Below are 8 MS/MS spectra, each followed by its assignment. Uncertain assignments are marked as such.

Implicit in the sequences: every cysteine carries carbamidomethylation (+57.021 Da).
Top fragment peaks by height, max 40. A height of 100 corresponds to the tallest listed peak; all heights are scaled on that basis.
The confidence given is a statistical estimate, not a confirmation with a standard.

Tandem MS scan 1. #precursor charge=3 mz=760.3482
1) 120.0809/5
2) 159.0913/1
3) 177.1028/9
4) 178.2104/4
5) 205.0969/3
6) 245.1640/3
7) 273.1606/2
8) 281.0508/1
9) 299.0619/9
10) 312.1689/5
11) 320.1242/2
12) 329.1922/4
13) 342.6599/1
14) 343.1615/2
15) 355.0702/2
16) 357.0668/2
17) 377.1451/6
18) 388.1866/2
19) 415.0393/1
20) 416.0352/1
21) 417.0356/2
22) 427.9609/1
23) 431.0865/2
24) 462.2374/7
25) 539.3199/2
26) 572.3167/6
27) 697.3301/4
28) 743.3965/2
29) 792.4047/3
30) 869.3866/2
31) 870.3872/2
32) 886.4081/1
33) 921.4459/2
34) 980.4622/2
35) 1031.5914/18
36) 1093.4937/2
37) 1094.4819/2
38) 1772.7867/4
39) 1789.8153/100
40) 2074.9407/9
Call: GFDGIPGVRGDDGDEGYSGVPGR
Match probability: 90%
Runners-up: nothing close
Modifications: none | Intensity explained: 69% | Taxon: Trichoplusia ni
Matched peaks: 120.0809 = imm F, 177.1028 = a2, 205.0969 = b2, 312.1689 = y3-NH3, 320.1242 = b3, 329.1922 = y3, 377.1451 = b4, 388.1866 = y8-NH3^2, 572.3167 = y6, 792.4047 = y8, 886.4081 = y18-H2O^2, 921.4459 = y9, 980.4622 = y20^2, 1093.4937 = y11, 1772.7867 = y18-NH3, 1789.8153 = y18, 2074.9407 = y21

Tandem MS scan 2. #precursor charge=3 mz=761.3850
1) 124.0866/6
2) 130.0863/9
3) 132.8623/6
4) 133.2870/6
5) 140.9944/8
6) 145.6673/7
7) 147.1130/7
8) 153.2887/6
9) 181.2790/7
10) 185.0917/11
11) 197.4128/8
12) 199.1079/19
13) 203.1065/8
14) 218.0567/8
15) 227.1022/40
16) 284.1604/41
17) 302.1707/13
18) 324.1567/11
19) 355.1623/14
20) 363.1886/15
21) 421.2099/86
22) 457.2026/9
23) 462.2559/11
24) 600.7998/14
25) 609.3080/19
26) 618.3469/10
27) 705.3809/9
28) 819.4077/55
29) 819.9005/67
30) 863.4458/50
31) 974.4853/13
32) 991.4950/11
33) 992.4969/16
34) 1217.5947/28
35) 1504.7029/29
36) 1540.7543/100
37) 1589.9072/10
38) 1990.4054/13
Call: TTVITEPPPEPEQGTSGVVSEK
Match probability: 99%
Runners-up: nothing close
Modifications: none | Intensity explained: 74%
Matched peaks: 130.0863 = y1-NH3, 147.1130 = y1, 185.0917 = b2-H2O, 199.1079 = internal EP-CO, 203.1065 = b2, 227.1022 = internal EP, 284.1604 = b3-H2O, 302.1707 = b3, 324.1567 = internal EPP, 355.1623 = internal PEQ, 363.1886 = y3, 421.2099 = internal EPPP, 462.2559 = y4, 600.7998 = y12-NH3^2, 609.3080 = y12^2, 618.3469 = y6, 705.3809 = y7, 819.4077 = y16^2, 863.4458 = y9, 974.4853 = y10-NH3, 991.4950 = y10, 1217.5947 = y12, 1540.7543 = y15

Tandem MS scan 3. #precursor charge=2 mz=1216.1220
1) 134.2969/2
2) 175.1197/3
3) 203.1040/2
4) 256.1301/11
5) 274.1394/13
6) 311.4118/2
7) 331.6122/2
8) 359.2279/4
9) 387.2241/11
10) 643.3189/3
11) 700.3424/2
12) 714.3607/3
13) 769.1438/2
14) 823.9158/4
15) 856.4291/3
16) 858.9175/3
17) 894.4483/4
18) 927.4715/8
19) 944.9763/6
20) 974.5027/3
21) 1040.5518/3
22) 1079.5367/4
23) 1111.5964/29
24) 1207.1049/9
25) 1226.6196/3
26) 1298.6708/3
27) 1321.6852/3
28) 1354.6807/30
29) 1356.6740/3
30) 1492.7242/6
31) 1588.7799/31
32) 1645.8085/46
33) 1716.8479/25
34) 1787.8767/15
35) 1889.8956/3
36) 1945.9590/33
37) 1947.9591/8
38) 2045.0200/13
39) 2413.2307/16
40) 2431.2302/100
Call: TTALVGTAAGPHGADALAAAAASFYR
Match probability: 99%
Runners-up: nothing close
Modifications: none | Intensity explained: 88% | Taxon: Trichoplusia ni
Matched peaks: 175.1197 = y1, 203.1040 = b2, 256.1301 = b3-H2O, 274.1394 = b3, 359.2279 = a4, 387.2241 = b4, 643.3189 = y5, 714.3607 = y6, 823.9158 = b19^2, 856.4291 = y8, 858.9175 = y18^2, 894.4483 = y19^2, 927.4715 = y9, 944.9763 = y20^2, 1040.5518 = y10, 1079.5367 = y23^2, 1111.5964 = y11, 1207.1049 = precursor-H2O^2, 1226.6196 = y12, 1354.6807 = y14, 1588.7799 = y16, 1645.8085 = y17, 1716.8479 = y18, 1787.8767 = y19, 1945.9590 = y21, 2045.0200 = y22, 2431.2302 = precursor

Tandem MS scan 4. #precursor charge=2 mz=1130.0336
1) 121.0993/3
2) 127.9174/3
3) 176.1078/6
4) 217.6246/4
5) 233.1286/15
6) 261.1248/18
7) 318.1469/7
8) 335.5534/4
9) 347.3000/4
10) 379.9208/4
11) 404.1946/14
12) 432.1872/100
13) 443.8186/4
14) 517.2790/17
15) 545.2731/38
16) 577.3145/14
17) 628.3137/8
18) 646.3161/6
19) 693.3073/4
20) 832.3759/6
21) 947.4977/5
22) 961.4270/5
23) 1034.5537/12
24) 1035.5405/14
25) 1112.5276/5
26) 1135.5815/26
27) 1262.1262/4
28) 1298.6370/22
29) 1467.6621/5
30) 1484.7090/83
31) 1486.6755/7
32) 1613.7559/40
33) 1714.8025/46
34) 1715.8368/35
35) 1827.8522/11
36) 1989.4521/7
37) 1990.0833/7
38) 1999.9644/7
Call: M(ox)LQKEECATM(ox)FRNQVVDK
Match probability: 60%
Runners-up: nothing close
Matched peaks: 233.1286 = a2, 261.1248 = b2, 517.2790 = b4, 628.3137 = b5-H2O, 646.3161 = b5, 1467.6621 = y12-NH3, 1484.7090 = y12, 1613.7559 = y13

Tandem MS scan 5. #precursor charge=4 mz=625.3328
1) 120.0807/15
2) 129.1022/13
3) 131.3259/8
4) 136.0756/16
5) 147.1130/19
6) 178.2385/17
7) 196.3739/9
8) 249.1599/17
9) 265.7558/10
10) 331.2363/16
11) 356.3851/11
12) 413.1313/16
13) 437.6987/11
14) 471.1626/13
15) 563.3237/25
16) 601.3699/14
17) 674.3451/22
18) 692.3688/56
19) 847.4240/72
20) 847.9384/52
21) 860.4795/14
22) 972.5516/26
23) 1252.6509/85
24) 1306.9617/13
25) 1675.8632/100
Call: IFREELNNVHPISSGLETMALK
Match probability: 90%
Runners-up: nothing close
Modifications: none | Intensity explained: 49%
Matched peaks: 120.0807 = imm F, 129.1022 = y1-H2O, 147.1130 = y1, 331.2363 = y3, 563.3237 = y5, 692.3688 = y6, 1252.6509 = b10, 1675.8632 = b15-H2O

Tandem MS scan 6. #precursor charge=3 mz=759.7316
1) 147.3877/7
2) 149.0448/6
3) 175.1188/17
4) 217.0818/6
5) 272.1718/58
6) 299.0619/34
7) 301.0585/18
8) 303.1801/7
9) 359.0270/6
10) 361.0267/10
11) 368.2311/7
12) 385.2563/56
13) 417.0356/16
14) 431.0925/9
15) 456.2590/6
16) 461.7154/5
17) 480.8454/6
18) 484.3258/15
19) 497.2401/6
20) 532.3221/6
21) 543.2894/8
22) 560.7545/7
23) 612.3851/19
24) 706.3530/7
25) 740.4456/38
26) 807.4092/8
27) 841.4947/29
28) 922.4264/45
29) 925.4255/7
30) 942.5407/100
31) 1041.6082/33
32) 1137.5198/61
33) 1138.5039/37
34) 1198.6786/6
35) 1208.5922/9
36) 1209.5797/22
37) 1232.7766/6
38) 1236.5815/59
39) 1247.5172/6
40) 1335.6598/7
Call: RAEVSYTDASGVVTTQQVPIR
Match probability: 99%
Runners-up: nothing close
Modifications: none | Intensity explained: 67% | Taxon: Trichoplusia ni
Matched peaks: 175.1188 = y1, 217.0818 = internal TD, 368.2311 = y3-NH3, 385.2563 = y3, 456.2590 = b4, 461.7154 = b8^2, 484.3258 = y4, 497.2401 = b9^2, 543.2894 = b5, 560.7545 = b11-NH3^2, 612.3851 = y5, 706.3530 = b6, 740.4456 = y6, 807.4092 = b7, 841.4947 = y7, 922.4264 = b8, 942.5407 = y8, 1041.6082 = y9, 1137.5198 = b11, 1208.5922 = a12, 1236.5815 = b12, 1335.6598 = b13

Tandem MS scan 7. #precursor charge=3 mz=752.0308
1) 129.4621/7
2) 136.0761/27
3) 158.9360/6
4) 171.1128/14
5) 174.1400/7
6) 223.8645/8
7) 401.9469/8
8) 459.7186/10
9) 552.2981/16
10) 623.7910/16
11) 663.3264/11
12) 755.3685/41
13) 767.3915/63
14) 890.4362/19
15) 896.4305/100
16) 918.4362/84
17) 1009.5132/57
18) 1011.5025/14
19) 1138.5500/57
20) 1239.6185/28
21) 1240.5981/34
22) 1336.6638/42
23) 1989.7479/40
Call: DKREPEYPTELESQFVMR
Match probability: 90%
Runners-up: nothing close
Modifications: none | Intensity explained: 78%
Matched peaks: 136.0761 = imm Y, 459.7186 = b7^2, 552.2981 = y4, 663.3264 = y5-NH3, 755.3685 = b6, 767.3915 = y6, 890.4362 = a7, 896.4305 = y7, 918.4362 = b7, 1009.5132 = y8, 1138.5500 = y9, 1239.6185 = y10, 1336.6638 = y11

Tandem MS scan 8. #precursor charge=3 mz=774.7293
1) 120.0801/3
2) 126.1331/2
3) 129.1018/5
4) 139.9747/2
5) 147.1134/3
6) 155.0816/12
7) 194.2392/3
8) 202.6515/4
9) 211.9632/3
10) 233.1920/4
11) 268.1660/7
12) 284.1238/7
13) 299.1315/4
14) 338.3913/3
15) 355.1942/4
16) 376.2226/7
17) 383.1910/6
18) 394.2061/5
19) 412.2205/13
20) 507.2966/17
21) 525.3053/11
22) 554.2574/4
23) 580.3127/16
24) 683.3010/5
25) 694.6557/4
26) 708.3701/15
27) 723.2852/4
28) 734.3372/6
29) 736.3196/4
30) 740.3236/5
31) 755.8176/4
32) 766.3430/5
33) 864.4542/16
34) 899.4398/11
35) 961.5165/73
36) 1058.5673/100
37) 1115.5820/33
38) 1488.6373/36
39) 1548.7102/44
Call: IGSPGLPGEVGNEGPPGVQGFTGAK
Match probability: 90%
Runners-up: nothing close
Modifications: none | Intensity explained: 72% | Taxon: Trichoplusia ni
Matched peaks: 120.0801 = imm F, 129.1018 = y1-H2O, 147.1134 = y1, 155.0816 = internal PG, 268.1660 = internal PGL, 284.1238 = internal PGE, 355.1942 = b4, 376.2226 = y4, 383.1910 = internal PGEV, 394.2061 = b5-H2O, 412.2205 = b5, 507.2966 = b6-H2O, 525.3053 = b6, 554.2574 = internal PGEVGN, 580.3127 = y6, 708.3701 = y7, 864.4542 = y9, 899.4398 = y19^2, 961.5165 = y10, 1058.5673 = y11, 1115.5820 = y12

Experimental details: Species in the dataset: Spodoptera frugiperda and Trichoplusia ni. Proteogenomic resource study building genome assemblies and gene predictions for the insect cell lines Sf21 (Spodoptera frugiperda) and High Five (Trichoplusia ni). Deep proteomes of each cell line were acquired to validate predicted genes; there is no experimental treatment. For digestion, trypsin was used. Fragment m/z values are singly charged equivalents where a charge could be assigned, and as recorded otherwise.